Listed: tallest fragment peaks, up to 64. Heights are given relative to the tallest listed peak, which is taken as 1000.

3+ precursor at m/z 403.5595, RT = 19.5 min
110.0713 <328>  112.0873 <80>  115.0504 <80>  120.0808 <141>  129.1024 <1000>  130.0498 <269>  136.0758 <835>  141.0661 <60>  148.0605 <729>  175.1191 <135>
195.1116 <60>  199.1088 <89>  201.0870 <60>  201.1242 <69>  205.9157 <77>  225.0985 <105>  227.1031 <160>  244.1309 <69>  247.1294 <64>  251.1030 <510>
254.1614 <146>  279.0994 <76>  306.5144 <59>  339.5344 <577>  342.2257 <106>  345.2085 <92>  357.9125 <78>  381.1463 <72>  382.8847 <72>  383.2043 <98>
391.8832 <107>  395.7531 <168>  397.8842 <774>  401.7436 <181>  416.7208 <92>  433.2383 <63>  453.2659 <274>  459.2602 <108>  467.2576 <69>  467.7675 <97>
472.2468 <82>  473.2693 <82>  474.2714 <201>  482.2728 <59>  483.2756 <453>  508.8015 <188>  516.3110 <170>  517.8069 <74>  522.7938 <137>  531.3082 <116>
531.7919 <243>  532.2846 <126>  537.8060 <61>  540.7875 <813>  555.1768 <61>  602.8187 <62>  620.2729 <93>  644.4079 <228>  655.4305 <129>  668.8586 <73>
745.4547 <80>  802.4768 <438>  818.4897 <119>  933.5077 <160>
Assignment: KDYGTKRLVE - 99%
Mods: none; Elemental formula: C53H89N15O17; Calculated mass: 1207.6561 Da; Explained intensity: 52%; Taxon: Homo sapiens; Precursor neutral mass: 1207.657 Da; Residues the ladder does not order: R7-L8
Fragment assignments: 136.0758 (imm Y), 540.7875 (y9^2+), 397.8842 (parent-NH3^3+), 148.0605 (y1), 251.1030 (internal-DY-CO), 483.2756 (y8^2+), 802.4768 (y7), 130.0498 (y1-H2O), 644.4079 (y5), 474.2714 (y8-H2O^2+), 401.7436 (y7^2+), 516.3110 (y4), 227.1031 (b2-NH3), 522.7938 (b9-NH3^2+), 531.3082 (b9^2+), 416.7208 (b7-NH3^2+), 112.0873 (imm R-NH3), 745.4547 (y6), 279.0994 (internal-DY), 244.1309 (b2), 247.1294 (y2)

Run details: Species in the dataset: Escherichia coli and Homo sapiens. Experimental condition: strain: A549; material: cells. Measurement was carried out with no protease digestion. Instrument: Orbitrap Exploris 480 (fragmentation by HCD).